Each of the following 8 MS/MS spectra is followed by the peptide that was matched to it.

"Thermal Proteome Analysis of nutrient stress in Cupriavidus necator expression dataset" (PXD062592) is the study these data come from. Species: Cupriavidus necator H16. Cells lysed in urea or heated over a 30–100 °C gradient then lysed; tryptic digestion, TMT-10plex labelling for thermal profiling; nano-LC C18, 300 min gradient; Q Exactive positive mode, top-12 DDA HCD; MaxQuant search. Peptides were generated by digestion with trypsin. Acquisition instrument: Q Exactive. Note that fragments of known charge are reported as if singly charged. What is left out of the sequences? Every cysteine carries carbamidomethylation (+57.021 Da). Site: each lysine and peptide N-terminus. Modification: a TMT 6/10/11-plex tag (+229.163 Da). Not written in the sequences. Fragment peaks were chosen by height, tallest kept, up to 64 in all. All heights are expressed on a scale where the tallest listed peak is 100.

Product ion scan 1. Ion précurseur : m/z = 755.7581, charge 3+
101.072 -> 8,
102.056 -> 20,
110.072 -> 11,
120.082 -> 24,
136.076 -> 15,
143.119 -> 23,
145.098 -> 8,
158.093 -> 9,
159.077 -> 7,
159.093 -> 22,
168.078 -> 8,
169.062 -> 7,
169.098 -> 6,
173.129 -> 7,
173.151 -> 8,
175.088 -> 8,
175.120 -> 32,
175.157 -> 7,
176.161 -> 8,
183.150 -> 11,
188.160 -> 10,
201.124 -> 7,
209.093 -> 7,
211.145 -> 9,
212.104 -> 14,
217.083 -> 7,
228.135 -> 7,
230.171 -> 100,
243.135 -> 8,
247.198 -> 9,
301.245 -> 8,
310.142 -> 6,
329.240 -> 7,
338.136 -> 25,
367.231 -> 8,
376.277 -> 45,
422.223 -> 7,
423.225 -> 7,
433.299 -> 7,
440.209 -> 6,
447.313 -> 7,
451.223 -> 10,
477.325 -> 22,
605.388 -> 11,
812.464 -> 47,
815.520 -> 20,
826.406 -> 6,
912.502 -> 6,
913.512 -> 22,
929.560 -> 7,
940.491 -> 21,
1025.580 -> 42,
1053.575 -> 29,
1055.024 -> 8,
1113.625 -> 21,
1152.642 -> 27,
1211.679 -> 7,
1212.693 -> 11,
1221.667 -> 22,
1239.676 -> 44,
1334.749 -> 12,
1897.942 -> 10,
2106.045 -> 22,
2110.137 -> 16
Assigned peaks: [(175.120, "y1"), (812.464, "y7"), (913.512, "y8"), (1113.625, "y10"), (1212.693, "y11"), (422.223, "b5(2+)"), (940.491, "b6"), (1053.575, "b7"), (1152.642, "b8"), (1239.676, "b9"), (158.093, "y1-NH3"), (826.406, "b5-NH3"), (1221.667, "b9-H2O"), (1334.749, "b10-H2O"), (1025.580, "a7"), (1211.679, "a9"), (102.056, "Imm-E"), (230.171, "tag ion")]
Candidates, best first:
- ERPCAPIVSITPNLEIAR - high
Modified residues: only the fixed ones
Explained intensity: 48%
Cleavages seen: 8 of 17
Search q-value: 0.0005
Protein's organism: Cupriavidus necator

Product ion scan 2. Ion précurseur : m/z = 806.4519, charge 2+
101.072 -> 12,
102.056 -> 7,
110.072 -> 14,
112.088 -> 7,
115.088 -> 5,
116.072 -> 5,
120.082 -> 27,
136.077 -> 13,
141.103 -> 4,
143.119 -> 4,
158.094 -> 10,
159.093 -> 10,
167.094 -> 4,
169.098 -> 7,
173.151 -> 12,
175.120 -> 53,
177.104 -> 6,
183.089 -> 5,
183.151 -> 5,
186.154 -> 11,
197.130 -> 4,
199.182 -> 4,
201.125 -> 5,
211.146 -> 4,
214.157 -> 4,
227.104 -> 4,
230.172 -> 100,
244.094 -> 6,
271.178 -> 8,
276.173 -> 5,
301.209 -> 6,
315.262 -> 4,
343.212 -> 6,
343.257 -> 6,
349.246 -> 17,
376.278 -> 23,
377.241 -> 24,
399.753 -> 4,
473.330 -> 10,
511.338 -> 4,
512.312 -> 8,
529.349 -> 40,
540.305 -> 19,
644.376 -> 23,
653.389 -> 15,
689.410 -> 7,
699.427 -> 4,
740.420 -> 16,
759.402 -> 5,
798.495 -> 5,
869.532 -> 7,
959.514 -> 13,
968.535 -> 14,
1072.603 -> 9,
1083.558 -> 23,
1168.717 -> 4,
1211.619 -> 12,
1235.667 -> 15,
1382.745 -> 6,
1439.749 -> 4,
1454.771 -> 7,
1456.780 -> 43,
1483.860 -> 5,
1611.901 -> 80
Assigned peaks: [(175.120, "y1"), (529.349, "y4"), (644.376, "y5"), (759.402, "y6"), (959.514, "y8"), (1072.603, "y9"), (1235.667, "y10"), (377.241, "b1"), (540.305, "b2"), (653.389, "b3"), (740.420, "b4"), (968.535, "b6"), (1083.558, "b7"), (1211.619, "b8"), (158.094, "y1-NH3"), (271.178, "y2-NH3"), (511.338, "y4-H2O"), (349.246, "a1"), (512.312, "a2"), (1611.901, "parent"), (201.125, "int. LS"), (244.094, "int. DQ"), (101.072, "Imm-Q"), (112.088, "Imm-R-NH3"), (120.082, "Imm-F"), (136.077, "Imm-Y"), (230.172, "tag ion")]
Candidates, best first:
- FYLSLDDQLLR - very high
Modified residues: only the fixed ones
Explained intensity: 68%
Cleavages seen: 9 of 10
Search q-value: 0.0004
Protein's organism: Cupriavidus necator

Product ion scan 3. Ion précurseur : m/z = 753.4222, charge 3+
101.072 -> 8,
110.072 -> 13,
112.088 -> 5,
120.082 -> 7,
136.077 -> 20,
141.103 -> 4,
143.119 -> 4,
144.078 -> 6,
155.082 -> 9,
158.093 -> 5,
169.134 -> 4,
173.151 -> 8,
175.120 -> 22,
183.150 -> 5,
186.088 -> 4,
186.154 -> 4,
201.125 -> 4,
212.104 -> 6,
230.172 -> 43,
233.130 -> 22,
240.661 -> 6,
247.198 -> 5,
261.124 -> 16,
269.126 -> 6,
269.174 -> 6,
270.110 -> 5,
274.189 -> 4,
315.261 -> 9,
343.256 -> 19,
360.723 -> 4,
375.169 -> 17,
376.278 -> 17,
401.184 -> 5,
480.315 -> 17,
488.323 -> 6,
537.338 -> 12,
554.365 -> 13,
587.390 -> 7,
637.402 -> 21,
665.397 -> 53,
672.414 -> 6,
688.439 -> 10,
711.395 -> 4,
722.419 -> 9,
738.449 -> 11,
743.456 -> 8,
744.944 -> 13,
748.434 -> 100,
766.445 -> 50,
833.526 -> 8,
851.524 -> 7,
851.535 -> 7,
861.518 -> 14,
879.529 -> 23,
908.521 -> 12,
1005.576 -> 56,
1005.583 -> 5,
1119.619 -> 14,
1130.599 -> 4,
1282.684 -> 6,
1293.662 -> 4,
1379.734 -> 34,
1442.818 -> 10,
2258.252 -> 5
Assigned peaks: [(175.120, "y1"), (274.189, "y2"), (488.323, "y4"), (587.390, "y5"), (688.439, "y6"), (908.521, "y8"), (1005.576, "y9"), (1119.619, "y10"), (1282.684, "y11"), (1379.734, "y12"), (343.256, "b1"), (480.315, "b2"), (240.661, "b2(2+)"), (537.338, "b3"), (269.174, "b3(2+)"), (665.397, "b4"), (766.445, "b5"), (879.529, "b6"), (158.093, "y1-NH3"), (748.434, "b5-H2O"), (861.518, "b6-H2O"), (315.261, "a1"), (637.402, "a4"), (738.449, "a5"), (851.535, "a6"), (2258.252, "parent"), (155.082, "int. PG"), (186.088, "int. GQ"), (201.125, "int. TV"), (212.104, "int. NP"), (233.130, "int. PY-CO"), (261.124, "int. PY"), (269.126, "int. NPG"), (375.169, "int. PYN"), (101.072, "Imm-Q"), (110.072, "Imm-H"), (112.088, "Imm-R-NH3"), (136.077, "Imm-Y"), (230.172, "tag ion")]
Candidates, best first:
- LHGQTIPYNPGYTVLTVR - very high
Modified residues: only the fixed ones
Explained intensity: 81%
Cleavages seen: 15 of 17
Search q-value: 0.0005
Protein's organism: Cupriavidus necator

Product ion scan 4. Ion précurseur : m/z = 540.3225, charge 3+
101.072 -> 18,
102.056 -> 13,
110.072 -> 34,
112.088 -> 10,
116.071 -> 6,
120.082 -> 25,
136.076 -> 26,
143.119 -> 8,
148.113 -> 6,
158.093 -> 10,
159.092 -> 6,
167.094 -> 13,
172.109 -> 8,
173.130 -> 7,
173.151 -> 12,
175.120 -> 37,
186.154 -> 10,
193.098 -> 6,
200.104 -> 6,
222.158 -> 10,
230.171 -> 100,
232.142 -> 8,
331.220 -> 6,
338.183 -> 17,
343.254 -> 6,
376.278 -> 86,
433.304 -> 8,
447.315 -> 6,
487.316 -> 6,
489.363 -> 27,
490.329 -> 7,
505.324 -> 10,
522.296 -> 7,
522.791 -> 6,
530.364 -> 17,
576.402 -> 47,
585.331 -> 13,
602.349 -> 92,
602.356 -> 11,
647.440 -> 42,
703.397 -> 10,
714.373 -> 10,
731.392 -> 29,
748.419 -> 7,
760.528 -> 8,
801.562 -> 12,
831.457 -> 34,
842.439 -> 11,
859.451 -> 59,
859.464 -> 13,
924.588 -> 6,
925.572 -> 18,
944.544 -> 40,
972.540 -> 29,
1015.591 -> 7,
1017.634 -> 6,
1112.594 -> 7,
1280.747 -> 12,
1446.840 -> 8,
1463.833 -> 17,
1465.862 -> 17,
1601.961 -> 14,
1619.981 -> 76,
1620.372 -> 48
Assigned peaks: [(376.278, "y1"), (489.363, "y2"), (576.402, "y3"), (647.440, "y4"), (760.528, "y5"), (1017.634, "y7"), (487.316, "b2"), (602.349, "b3"), (731.392, "b4"), (859.451, "b5"), (972.540, "b6"), (522.296, "b7(2+)"), (585.331, "b3-NH3"), (714.373, "b4-NH3"), (842.439, "b5-NH3"), (1112.594, "b8-H2O"), (703.397, "a4"), (831.457, "a5"), (944.544, "a6"), (101.072, "Imm-Q"), (102.056, "Imm-E"), (112.088, "Imm-R-NH3"), (230.171, "tag ion")]
Candidates, best first:
- RTDEQLASLK - very high
Modified residues: only the fixed ones
Explained intensity: 55%
Cleavages seen: 8 of 9
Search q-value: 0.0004
Protein's organism: Cupriavidus necator

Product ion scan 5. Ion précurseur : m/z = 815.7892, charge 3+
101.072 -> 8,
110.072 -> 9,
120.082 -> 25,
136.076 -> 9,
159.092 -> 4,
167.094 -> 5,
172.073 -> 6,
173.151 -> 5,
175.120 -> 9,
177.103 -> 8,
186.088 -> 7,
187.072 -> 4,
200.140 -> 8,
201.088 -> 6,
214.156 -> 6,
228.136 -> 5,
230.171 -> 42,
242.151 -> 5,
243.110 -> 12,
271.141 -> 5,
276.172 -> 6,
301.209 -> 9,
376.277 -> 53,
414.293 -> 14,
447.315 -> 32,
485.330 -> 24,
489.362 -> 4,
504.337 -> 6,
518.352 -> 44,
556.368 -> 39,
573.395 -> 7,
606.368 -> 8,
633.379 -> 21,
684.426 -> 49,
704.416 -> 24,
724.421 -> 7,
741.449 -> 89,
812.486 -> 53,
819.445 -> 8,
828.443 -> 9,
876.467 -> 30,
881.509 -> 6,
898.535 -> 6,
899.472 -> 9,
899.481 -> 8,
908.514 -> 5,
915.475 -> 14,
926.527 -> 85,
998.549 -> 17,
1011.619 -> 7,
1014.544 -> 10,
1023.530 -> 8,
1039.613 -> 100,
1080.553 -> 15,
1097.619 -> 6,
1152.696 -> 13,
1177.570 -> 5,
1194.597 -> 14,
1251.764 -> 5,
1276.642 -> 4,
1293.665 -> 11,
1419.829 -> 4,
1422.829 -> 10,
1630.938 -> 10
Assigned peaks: [(376.277, "y1"), (447.315, "y2"), (518.352, "y3"), (633.379, "y4"), (704.416, "y5"), (819.445, "y6"), (876.467, "y7"), (1023.530, "y8"), (1080.553, "y9"), (1194.597, "y10"), (1293.665, "y11"), (301.209, "b1"), (414.293, "b2"), (485.330, "b3"), (556.368, "b4"), (684.426, "b5"), (741.449, "b6"), (812.486, "b7"), (926.527, "b8"), (1039.613, "b9"), (1152.696, "b10"), (1251.764, "b11"), (1422.829, "b13"), (1177.570, "y10-NH3"), (1276.642, "y11-NH3"), (724.421, "b6-NH3"), (908.514, "b8-H2O"), (898.535, "a8"), (1011.619, "a9"), (172.073, "int. NG"), (186.088, "int. QG"), (187.072, "int. DA"), (200.140, "int. NI-CO"), (228.136, "int. NI"), (243.110, "int. GAN"), (271.141, "int. AAQ"), (101.072, "Imm-Q"), (120.082, "Imm-F"), (230.171, "tag ion")]
Candidates, best first:
- ALAAQGANIIVNGFGDADAAK - very high
Modified residues: only the fixed ones
Explained intensity: 83%
Cleavages seen: 20 of 20
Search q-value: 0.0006
Protein's organism: Cupriavidus necator

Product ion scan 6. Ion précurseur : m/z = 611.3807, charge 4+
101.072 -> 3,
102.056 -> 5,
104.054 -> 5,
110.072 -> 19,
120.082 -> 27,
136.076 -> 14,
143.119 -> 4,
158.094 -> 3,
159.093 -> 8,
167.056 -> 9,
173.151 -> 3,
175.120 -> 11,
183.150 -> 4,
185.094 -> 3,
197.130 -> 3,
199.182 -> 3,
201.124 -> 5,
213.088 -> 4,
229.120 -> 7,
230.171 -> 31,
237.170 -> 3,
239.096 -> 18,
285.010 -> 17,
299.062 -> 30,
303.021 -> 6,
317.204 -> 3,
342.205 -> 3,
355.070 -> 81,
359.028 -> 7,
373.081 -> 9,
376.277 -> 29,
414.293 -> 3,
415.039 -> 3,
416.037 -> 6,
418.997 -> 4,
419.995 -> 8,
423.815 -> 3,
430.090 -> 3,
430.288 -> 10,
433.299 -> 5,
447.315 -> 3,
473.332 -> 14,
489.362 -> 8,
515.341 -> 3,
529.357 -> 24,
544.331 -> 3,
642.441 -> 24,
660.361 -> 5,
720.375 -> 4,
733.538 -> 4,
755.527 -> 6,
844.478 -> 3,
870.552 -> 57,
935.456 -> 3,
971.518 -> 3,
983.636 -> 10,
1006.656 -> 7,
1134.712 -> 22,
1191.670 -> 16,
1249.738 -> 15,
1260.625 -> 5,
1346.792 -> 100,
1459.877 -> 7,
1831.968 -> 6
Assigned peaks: [(376.277, "y1"), (733.538, "y2"), (423.815, "y3(2+)"), (1006.656, "y4"), (1134.712, "y5"), (1249.738, "y6"), (1346.792, "y7"), (1459.877, "y8"), (317.204, "b1"), (430.288, "b2"), (529.357, "b3"), (642.441, "b4"), (755.527, "b5"), (870.552, "b6"), (983.636, "b7"), (185.094, "int. PD-CO"), (201.124, "int. LD-CO"), (213.088, "int. PD"), (229.120, "int. LD"), (342.205, "int. LLD"), (971.518, "int. PDQCLK"), (101.072, "Imm-Q"), (230.171, "tag ion")]
Candidates, best first:
- SLVLLDILPDQCLKK - very high
Modified residues: only the fixed ones
Explained intensity: 49%
Cleavages seen: 14 of 14
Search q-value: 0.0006

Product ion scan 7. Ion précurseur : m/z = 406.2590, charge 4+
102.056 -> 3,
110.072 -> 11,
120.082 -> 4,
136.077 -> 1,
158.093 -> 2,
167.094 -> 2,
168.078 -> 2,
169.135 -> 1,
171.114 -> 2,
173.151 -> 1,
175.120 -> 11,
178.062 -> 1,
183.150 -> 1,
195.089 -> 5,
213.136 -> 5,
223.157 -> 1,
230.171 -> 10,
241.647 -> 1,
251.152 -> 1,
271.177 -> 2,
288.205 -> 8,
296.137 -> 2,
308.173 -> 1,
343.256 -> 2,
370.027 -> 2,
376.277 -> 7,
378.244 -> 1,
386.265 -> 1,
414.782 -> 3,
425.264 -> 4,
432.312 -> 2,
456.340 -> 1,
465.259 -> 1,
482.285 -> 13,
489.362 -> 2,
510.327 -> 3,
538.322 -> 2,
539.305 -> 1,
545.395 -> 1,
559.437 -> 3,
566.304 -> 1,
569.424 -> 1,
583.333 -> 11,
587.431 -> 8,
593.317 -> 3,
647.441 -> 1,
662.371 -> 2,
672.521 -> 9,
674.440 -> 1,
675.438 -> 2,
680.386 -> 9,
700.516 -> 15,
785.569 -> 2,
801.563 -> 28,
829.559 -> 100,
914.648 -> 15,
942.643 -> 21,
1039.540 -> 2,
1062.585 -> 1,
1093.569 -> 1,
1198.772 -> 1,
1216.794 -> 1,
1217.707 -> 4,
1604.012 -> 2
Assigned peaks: [(175.120, "y1"), (288.205, "y2"), (425.264, "y3"), (213.136, "y3(2+)"), (482.285, "y4"), (241.647, "y4(2+)"), (583.333, "y5"), (680.386, "y6"), (308.173, "y8(3+)"), (587.431, "b1"), (700.516, "b2"), (829.559, "b3"), (942.643, "b4"), (158.093, "y1-NH3"), (271.177, "y2-NH3"), (465.259, "y4-NH3"), (566.304, "y5-NH3"), (662.371, "y6-H2O"), (559.437, "a1"), (672.521, "a2"), (801.563, "a3"), (914.648, "a4"), (167.094, "int. GH-CO"), (195.089, "int. GH"), (223.157, "int. HI-CO"), (251.152, "int. HI"), (296.137, "int. TGH"), (102.056, "Imm-E"), (110.072, "Imm-H"), (230.171, "tag ion")]
Candidates, best first:
- KLEIPTGHIR - very high
Modified residues: only the fixed ones
Explained intensity: 83%
Cleavages seen: 9 of 9
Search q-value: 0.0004
Protein's organism: Cupriavidus necator

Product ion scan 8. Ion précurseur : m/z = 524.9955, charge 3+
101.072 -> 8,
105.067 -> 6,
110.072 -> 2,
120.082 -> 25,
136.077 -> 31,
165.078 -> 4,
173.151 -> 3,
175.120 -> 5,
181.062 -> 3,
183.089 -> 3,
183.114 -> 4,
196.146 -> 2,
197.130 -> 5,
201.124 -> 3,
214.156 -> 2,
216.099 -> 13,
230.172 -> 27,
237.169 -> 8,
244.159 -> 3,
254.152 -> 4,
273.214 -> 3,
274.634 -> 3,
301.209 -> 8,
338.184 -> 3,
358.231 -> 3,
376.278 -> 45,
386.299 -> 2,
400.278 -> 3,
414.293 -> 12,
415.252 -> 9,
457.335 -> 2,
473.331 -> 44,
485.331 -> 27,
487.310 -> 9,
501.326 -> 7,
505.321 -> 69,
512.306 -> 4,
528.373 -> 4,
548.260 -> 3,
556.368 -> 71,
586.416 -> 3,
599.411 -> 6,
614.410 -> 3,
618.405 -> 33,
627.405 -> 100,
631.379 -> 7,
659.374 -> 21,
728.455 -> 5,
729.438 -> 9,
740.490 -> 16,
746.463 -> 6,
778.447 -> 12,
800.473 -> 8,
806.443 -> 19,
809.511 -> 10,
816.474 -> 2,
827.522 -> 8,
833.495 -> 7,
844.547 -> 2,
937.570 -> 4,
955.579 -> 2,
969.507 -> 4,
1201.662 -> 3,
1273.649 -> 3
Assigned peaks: [(376.278, "y1"), (505.321, "y2"), (618.405, "y3"), (746.463, "y4"), (833.495, "y5"), (301.209, "b1"), (414.293, "b2"), (485.331, "b3"), (556.368, "b4"), (627.405, "b5"), (740.490, "b6"), (827.522, "b7"), (955.579, "b8"), (487.310, "y2-H2O"), (244.159, "y2-H2O(2+)"), (728.455, "y4-H2O"), (729.438, "y4-NH3"), (816.474, "y5-NH3"), (809.511, "b7-H2O"), (937.570, "b8-H2O"), (273.214, "a1"), (386.299, "a2"), (457.335, "a3"), (528.373, "a4"), (599.411, "a5"), (183.114, "int. LS-H2O"), (201.124, "int. LS"), (216.099, "int. SQ"), (101.072, "Imm-Q"), (230.172, "tag ion")]
Candidates, best first:
- ALAAALSQIEK - very high
Modified residues: only the fixed ones
Explained intensity: 66%
Cleavages seen: 10 of 10
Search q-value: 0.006
Protein's organism: Cupriavidus necator